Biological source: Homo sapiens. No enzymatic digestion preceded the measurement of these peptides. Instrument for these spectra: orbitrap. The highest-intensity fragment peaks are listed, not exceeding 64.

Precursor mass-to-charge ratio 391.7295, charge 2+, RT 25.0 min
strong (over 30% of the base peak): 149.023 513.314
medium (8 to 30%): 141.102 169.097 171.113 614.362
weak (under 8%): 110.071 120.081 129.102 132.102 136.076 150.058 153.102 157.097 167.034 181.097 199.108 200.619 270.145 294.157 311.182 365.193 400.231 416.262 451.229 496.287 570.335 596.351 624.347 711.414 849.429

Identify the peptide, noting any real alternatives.
APTPGRAL [strong]; alternatively APTPGALR [very weak]

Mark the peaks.
- 132.102: y1
- 141.102: a2
- 169.097: b2
- 171.113: internal-PT-CO
- 181.097: internal-PT-H2O
- 199.108: internal-PT
- 270.145: b3
- 311.182: internal-PGR
- 416.262: y4
- 496.287: y5-NH3
- 513.314: y5
- 596.351: y6-H2O
- 614.362: y6
- 711.414: y7